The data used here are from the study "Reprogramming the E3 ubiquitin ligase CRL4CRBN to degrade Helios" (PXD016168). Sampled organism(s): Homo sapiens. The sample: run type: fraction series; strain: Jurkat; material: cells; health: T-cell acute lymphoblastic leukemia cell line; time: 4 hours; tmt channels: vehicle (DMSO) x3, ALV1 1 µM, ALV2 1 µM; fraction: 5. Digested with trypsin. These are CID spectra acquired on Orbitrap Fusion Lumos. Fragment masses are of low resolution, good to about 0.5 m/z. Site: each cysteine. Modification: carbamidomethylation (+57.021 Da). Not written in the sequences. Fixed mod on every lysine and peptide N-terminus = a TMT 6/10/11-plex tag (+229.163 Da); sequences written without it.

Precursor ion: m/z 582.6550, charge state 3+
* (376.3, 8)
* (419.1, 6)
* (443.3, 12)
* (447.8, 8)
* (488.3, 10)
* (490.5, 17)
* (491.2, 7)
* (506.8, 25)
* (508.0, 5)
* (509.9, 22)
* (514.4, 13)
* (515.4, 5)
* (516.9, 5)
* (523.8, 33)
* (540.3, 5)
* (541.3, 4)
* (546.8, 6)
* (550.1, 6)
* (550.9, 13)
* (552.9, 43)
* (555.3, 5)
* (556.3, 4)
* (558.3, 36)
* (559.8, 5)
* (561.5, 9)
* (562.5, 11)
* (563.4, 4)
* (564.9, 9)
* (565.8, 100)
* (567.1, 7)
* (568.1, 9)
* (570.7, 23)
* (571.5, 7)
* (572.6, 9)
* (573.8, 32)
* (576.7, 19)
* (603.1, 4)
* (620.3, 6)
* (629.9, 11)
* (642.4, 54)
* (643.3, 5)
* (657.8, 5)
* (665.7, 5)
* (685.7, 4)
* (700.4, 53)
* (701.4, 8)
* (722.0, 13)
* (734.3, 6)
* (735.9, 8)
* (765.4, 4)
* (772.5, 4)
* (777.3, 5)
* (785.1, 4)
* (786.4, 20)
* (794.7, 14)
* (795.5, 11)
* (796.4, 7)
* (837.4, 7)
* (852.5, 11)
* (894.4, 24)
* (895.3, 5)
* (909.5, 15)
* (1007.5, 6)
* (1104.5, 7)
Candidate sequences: {"AAAAQPIGHPDALER": "99%"}
Bonds covered: 11 of 14
Taxon: Homo sapiens
Precursor neutral mass: 1744.943 Da
Residues whose order the peaks leave open: A1-A3, A12-L13
Interpreted peaks: 419.1 is y7^2; 443.3 is b3; 447.8 is y8^2; 488.3 is y4; 514.4 is b4; 515.4 is b4 13C; 523.8 is b9^2; 552.9 is y10^2; 572.6 is b10^2; 576.7 is prec-H2O^3; 629.9 is b11^2; 642.4 is b5; 700.4 is y6; 701.4 is y6 13C; 722.0 is b13^2; 786.4 is b14^2; 837.4 is y7; 852.5 is b7; 894.4 is y8; 895.3 is y8 13C; 909.5 is b8; 1007.5 is y9; 1104.5 is y10